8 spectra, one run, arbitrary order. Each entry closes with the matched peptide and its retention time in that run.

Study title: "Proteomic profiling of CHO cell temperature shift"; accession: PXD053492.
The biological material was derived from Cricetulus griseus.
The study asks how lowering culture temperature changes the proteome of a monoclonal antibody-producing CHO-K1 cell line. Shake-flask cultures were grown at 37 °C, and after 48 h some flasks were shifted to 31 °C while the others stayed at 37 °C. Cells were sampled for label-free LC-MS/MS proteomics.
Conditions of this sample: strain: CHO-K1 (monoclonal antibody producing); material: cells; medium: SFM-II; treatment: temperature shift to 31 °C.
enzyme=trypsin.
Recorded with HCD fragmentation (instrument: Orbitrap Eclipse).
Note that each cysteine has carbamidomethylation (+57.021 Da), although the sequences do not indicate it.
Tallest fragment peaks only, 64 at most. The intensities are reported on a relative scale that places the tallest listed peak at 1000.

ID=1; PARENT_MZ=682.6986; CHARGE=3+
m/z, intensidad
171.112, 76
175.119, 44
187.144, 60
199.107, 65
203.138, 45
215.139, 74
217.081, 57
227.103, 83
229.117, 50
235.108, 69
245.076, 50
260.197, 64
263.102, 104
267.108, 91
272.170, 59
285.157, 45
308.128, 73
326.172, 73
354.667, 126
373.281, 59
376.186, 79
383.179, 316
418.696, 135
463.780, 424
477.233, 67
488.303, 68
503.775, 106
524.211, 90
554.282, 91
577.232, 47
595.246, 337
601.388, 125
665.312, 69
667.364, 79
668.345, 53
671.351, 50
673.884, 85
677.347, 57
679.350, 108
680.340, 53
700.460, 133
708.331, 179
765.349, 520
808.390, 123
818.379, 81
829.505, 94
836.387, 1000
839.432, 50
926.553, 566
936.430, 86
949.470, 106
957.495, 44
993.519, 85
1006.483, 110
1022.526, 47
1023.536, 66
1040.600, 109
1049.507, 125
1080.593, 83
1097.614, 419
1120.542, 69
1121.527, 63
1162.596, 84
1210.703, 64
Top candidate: HEAGEALGAIGNPEVLDLLK
Probability: 99%
Fragment assignments:
171.112: LG internal
187.144: y3^2+
199.107: PE-CO internal
227.103: PE internal
229.117: EV internal
260.197: y2
267.108: b2
285.157: IGN internal
326.172: PEV internal
354.667: b7^2+
373.281: y3
383.179: b8^2+
418.696: b9^2+
463.780: y8^2+
488.303: y4
524.211: b5
554.282: PEVLD internal
577.232: b6-H2O
595.246: b6
601.388: y5
665.312: b14-NH3^2+
667.364: PEVLDL internal
700.460: y6
708.331: b7
765.349: b8
808.390: a9
818.379: b9-H2O
829.505: y7
836.387: b9
926.553: y8
949.470: b10
1006.483: b11
1040.600: y9
1080.593: y10-NH3
1097.614: y10
1120.542: b12
1210.703: y11
Eluted at 106.9 min

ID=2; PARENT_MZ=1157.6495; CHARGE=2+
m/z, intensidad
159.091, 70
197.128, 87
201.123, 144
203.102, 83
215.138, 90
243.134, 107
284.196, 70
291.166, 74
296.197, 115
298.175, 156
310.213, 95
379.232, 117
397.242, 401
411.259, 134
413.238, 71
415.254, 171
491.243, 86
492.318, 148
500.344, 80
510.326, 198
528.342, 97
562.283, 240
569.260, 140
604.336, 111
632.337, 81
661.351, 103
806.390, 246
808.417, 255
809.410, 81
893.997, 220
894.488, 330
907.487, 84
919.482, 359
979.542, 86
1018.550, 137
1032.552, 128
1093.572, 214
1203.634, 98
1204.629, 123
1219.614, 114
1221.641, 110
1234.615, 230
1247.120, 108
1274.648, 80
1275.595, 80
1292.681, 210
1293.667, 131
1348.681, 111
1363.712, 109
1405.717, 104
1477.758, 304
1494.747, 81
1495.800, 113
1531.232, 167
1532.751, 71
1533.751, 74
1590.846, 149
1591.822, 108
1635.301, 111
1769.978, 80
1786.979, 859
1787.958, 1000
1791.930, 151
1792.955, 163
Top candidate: VTLTLPVLNAAQSVVFVATGEGK
Probability: 99%
Fragment assignments:
197.128: PV internal
201.123: b2
215.138: TL internal
296.197: b3-H2O
310.213: LPV internal
397.242: b4-H2O
411.259: TLPV internal
415.254: b4
491.243: y5
500.344: a5
510.326: b5-H2O
528.342: b5
562.283: y6
661.351: y7
808.417: y8
893.997: y18^2+
907.487: y9
1093.572: y11
1203.634: y12-H2O
1204.629: y12-NH3
1221.641: y12
1292.681: y13
1363.712: y14
1477.758: y15
1590.846: y16
1786.979: y18
Eluted at 136.1 min

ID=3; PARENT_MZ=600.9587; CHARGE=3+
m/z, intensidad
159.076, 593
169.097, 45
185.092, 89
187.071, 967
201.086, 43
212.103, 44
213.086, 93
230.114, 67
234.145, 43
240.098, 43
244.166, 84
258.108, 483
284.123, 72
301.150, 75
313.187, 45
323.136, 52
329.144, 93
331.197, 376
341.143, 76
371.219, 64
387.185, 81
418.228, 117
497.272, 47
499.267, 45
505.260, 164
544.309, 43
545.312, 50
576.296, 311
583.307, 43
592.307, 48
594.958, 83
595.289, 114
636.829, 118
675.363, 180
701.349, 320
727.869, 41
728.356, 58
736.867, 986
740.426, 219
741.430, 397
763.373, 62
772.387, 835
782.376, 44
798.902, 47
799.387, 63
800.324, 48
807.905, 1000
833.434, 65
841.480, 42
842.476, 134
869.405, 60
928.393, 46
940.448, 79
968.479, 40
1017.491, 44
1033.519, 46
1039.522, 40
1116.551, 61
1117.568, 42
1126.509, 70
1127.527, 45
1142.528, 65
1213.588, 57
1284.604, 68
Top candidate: GEAAAERPGESAVASSPSK
Probability: 99%
Fragment assignments:
159.076: a2
185.092: SP internal
187.071: b2
201.086: EA internal
230.114: a3
234.145: y2
240.098: b3-H2O
258.108: b3
284.123: PGE internal
301.150: a4
313.187: y3-H2O
329.144: b4
331.197: y3
387.185: ESAV internal
418.228: y4
505.260: y5
576.296: y6
594.958: precursor-H2O^3+
595.289: precursor-NH3^3+
636.829: y13^2+
675.363: y7
701.349: y14^2+
727.869: y15-H2O^2+
728.356: y15-NH3^2+
736.867: y15^2+
772.387: y16^2+
782.376: b8
798.902: y17-H2O^2+
799.387: y17-NH3^2+
807.905: y17^2+
833.434: y9
1116.551: y12
1126.509: b12
Eluted at 29.0 min

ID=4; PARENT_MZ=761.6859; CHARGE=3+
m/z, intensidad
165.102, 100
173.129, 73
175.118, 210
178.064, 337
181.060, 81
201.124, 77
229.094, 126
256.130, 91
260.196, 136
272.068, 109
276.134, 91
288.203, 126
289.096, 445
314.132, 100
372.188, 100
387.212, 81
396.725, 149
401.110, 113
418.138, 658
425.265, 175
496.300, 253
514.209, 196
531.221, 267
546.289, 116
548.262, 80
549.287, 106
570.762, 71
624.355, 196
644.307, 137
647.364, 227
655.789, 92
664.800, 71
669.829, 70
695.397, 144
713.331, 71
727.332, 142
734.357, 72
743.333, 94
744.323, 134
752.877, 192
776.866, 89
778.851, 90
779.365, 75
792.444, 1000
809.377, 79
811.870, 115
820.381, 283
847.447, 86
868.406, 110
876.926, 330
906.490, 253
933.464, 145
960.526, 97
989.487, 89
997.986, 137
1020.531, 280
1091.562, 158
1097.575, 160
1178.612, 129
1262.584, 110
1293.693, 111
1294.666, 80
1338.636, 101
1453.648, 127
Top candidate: CQEILSVDCSANNPAQAHLR
Probability: 99%
Fragment assignments:
173.129: LS-CO internal
175.118: y1
201.124: LS internal
229.094: NN internal
272.068: b2-NH3
288.203: y2
289.096: b2
396.725: y7^2+
401.110: b3-NH3
418.138: b3
425.265: y3
496.300: y4
531.221: b4
546.289: y10^2+
624.355: y5
644.307: b5
695.397: y6
713.331: b6-H2O
727.332: y13^2+
776.866: y14^2+
792.444: y7
811.870: y15-NH3^2+
820.381: y15^2+
868.406: y16-NH3^2+
876.926: y16^2+
906.490: y8
933.464: y17^2+
997.986: y18^2+
1020.531: y9
1091.562: y10
1178.612: y11
1338.636: y12
1453.648: y13
Eluted at 64.8 min

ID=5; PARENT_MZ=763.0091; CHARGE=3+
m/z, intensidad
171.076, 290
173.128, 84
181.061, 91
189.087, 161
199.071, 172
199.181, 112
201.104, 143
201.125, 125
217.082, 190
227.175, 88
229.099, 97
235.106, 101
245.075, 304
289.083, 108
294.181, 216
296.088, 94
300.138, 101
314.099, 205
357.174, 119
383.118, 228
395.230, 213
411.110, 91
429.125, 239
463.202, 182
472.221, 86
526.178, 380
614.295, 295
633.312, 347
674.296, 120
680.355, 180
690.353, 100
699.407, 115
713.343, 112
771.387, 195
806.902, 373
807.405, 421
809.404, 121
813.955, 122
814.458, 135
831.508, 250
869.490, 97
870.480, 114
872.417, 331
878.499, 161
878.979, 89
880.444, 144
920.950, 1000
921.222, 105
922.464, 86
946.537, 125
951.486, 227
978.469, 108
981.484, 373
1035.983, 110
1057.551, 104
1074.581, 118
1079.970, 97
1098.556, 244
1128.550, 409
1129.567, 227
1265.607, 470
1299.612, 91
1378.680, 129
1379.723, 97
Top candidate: ESDDPMAYIHFTAEGEVTFK
Probability: 99%
Fragment assignments:
173.128: VT-CO internal
189.087: a2
199.071: b2-H2O
201.104: PM-CO internal
201.125: VT internal
217.082: b2
229.099: PM internal
235.106: AY internal
294.181: y2
300.138: PMA internal
314.099: b3-H2O
395.230: y3
429.125: b4-H2O
463.202: PMAY internal
526.178: b5-H2O
633.312: y11^2+
680.355: y6
713.343: PMAYIH internal
771.387: y13^2+
806.902: y14^2+
807.405: y14^2+ isotope
809.404: y7
872.417: y15^2+
880.444: y8
920.950: y16^2+
978.469: y17^2+
981.484: y9
1035.983: y18^2+
1128.550: y10
1265.607: y11
1378.680: y12
Eluted at 124.8 min

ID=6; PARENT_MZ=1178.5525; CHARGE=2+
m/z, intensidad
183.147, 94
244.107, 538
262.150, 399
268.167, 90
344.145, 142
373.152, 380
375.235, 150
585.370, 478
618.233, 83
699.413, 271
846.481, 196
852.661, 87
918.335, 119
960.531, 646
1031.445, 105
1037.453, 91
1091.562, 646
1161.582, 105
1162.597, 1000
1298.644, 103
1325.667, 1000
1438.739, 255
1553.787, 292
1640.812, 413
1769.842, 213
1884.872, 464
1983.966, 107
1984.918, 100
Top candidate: GWEVDESDLYAMNFNPIISR
Probability: 90%
Fragment assignments:
244.107: b2
262.150: y2
344.145: EVD internal
373.152: b3
375.235: y3
585.370: y5
699.413: y6
846.481: y7
918.335: b8
960.531: y8
1031.445: b9
1091.562: y9
1162.597: y10
1325.667: y11
1438.739: y12
1553.787: y13
1640.812: y14
1769.842: y15
1884.872: y16
1983.966: y17
Eluted at 129.1 min

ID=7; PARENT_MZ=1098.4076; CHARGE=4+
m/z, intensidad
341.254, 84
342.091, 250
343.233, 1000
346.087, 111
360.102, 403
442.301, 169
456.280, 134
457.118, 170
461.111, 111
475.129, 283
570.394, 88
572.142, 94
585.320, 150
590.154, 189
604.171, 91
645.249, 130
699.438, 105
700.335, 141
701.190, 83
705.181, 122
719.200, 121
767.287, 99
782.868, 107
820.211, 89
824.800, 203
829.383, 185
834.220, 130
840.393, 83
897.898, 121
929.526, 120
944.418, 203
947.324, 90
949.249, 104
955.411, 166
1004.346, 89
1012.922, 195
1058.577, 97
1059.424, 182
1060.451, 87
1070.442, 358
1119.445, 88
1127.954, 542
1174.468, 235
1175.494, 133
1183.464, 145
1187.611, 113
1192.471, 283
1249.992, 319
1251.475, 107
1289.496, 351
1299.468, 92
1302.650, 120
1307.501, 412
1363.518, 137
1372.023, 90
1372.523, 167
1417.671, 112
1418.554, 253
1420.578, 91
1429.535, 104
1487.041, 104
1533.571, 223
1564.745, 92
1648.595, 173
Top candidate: VKIDEDEDDDDEDDEDDEDDDDDDFDDEETEEKVPVK
Probability: 99%
Fragment assignments:
341.254: b3
342.091: DED-H2O internal
343.233: y3
346.087: DDD internal
360.102: DED internal
442.301: y4
456.280: b4
461.111: DDDD internal
475.129: DEDD internal
570.394: y5
585.320: b5
645.249: b11^2+
699.438: y6
700.335: y12-H2O^2+
767.287: b13^2+
782.868: y13^2+
824.800: b14^2+
829.383: b7
840.393: y14^2+
897.898: y15^2+
929.526: y8
944.418: b8
955.411: y16^2+
1004.346: b17^2+
1012.922: y17^2+
1058.577: y9
1070.442: y18^2+
1119.445: y19-NH3^2+
1127.954: y19^2+
1174.468: b10
1183.464: y20-H2O^2+
1187.611: y10
1192.471: y20^2+
1249.992: y21^2+
1289.496: b11
1302.650: y11
1307.501: y22^2+
1363.518: y23-NH3^2+
1372.023: y23^2+
1372.523: y23^2+ isotope
1417.671: y12
1418.554: b12
1429.535: y24^2+
1487.041: y25^2+
1533.571: b13
1564.745: y13
1648.595: b14
Eluted at 70.6 min

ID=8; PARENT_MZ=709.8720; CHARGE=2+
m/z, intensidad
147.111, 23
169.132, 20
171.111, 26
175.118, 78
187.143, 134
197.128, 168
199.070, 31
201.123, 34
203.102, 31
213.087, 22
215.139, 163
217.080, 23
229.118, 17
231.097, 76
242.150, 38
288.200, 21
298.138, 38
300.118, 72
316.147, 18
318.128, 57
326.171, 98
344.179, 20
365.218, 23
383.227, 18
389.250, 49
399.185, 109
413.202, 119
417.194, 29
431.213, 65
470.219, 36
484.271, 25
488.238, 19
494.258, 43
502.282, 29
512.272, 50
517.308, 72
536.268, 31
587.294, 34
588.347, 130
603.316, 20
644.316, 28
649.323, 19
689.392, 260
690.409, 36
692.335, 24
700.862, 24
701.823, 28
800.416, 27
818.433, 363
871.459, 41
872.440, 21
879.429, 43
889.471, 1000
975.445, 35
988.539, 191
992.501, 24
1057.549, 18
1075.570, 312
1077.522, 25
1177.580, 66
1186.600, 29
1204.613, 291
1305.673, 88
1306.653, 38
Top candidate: ITESVAETAQTIR
Probability: 99%
Fragment assignments:
171.111: VA internal
175.118: y1
187.143: a2
197.128: b2-H2O
199.070: ES-H2O internal
203.102: TE-CO internal
213.087: TE-H2O internal
215.139: b2
217.080: ES internal
231.097: TE internal
288.200: y2
298.138: ESV-H2O internal
300.118: TES-H2O internal
316.147: ESV internal
318.128: TES internal
326.171: b3-H2O
344.179: b3
389.250: y3
413.202: b4-H2O
417.194: TESV internal
431.213: b4
512.272: b5-H2O
517.308: y4
588.347: y5
689.392: y6
800.416: y7-H2O
818.433: y7
871.459: y8-H2O
872.440: y8-NH3
889.471: y8
988.539: y9
1075.570: y10
1186.600: y11-H2O
1204.613: y11
Eluted at 56.2 min